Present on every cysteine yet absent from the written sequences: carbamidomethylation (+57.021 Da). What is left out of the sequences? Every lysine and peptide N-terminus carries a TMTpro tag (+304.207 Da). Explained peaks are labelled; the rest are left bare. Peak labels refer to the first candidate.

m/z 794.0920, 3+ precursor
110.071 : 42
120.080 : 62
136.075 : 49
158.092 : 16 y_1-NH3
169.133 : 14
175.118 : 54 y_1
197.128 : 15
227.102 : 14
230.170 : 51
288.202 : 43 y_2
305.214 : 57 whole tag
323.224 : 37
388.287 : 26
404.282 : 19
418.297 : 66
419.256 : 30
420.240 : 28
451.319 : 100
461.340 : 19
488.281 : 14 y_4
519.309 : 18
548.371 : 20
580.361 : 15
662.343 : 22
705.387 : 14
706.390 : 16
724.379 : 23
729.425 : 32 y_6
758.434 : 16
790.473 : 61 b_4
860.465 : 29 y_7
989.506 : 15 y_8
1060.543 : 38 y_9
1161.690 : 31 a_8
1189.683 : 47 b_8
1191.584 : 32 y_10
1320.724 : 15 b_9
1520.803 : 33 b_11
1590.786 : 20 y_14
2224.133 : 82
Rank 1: RLTDLASQMAEMQLAELR, probability 99%
Error: -1.4 ppm | Cleavages seen: 9 of 17 | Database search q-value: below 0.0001 | From protein: SPATS2-like protein (Spats2l, Q91WJ7) | Residues: 298-315 | Precursor neutral mass: 2379.254 Da

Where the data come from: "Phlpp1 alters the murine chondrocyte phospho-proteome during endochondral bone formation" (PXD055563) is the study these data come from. Taxon: Mus musculus. Sample details: material: chondrocytes; extract: total protein (unenriched); fraction: 09. Digestion: trypsin. Tandem mass spectra were obtained on Orbitrap Fusion Lumos.